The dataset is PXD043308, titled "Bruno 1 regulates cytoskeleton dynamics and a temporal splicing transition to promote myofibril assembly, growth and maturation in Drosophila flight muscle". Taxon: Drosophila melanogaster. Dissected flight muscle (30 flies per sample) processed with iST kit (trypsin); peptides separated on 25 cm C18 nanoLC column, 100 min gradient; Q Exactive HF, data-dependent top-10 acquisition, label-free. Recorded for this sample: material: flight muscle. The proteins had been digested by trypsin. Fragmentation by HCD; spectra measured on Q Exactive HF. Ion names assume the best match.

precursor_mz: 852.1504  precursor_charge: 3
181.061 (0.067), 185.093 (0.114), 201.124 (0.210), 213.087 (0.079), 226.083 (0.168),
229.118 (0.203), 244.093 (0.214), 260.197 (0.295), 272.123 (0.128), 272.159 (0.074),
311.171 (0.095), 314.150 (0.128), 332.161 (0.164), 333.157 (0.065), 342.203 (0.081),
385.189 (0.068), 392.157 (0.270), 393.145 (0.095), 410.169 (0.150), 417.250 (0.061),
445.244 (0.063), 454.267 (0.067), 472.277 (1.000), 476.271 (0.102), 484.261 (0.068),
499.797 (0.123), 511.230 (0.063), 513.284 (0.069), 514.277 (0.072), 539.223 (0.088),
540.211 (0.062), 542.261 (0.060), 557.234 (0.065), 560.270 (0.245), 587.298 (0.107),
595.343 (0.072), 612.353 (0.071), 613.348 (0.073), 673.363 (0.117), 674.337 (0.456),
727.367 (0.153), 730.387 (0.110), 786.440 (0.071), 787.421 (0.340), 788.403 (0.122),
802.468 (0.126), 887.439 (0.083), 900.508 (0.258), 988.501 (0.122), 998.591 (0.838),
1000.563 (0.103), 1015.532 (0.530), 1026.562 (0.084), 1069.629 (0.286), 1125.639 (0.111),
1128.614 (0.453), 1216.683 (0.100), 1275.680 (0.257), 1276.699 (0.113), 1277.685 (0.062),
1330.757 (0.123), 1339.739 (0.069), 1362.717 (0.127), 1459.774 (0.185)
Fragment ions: a2 201.124, b2 229.118, TGL internal 272.159, PVN internal 311.171, NFA internal 333.157, PGMV internal 385.189, y4 476.271, PGMVV internal 484.261, y9^2 499.797, b6-18 595.343, b6 613.348, y7 802.468, y9 998.591, b10 1026.562, y10 1069.629, b11 1125.639, y11 1216.683, y12 1330.757
Interpretation: VETGLLKPGMVVNFAPVNLVTEVK [fairly confident, 90%]
Modifications: none
Calculated mass: 2553.4240 Da
Precursor error: +2.1 ppm
Bonds covered: 10 of 23
Species: Drosophila melanogaster
Likely also present: ENPSFLDLISDPDLK (2+), giving b2 244.093, y2 260.197, y4 472.277, y6 674.337, y7 787.421, y8 900.508, y9 1015.532, y10 1128.614, y11 1275.680, y12 1362.717, y13 1459.774